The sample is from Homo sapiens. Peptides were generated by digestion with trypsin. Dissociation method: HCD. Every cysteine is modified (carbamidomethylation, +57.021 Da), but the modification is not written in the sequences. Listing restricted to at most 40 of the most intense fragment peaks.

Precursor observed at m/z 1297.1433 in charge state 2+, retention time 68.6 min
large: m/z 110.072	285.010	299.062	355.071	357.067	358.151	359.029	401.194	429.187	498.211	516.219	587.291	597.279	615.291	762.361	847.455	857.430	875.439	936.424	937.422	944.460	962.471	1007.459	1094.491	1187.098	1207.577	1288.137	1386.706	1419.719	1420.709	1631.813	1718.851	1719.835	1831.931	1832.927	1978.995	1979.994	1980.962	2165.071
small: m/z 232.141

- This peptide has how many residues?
  25 residues.

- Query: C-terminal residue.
  Arginine, written R.

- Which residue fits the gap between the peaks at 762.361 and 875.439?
  The gap is 113.078, which matches leucine or isoleucine (L/I), residue mass 113.084.

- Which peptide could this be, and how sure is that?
  YGHASVFLSPDVILSAGGFGEQEGR - 0.99

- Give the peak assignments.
  232.141 y2 +GR; 936.424 y9; 1007.459 y10 +A; 1094.491 y11 +S; 1207.577 y12 +L; 1419.719 y14 +VI; 1631.813 y16 +PD; 1718.851 y17 +S; 1831.931 y18 +L; 1978.995 y19 +F; 2165.071 y21 +SV; 1187.098 y23^2+ +HA; 358.151 b3 +YGH; 429.187 b4 +A; 516.219 b5 +S; 615.291 b6 +V; 762.361 b7 +F; 875.439 b8 +L; 962.471 b9 +S; 1386.706 b13; 498.211 b5-H2O; 597.279 b6-H2O; 857.430 b8-H2O; 944.460 b9-H2O; 401.194 a4; 1288.137 parent-H2O^2+; 110.072 imm(H); 937.422 y9 iso1; 1832.927 y18 iso1; 1979.994 y19 iso1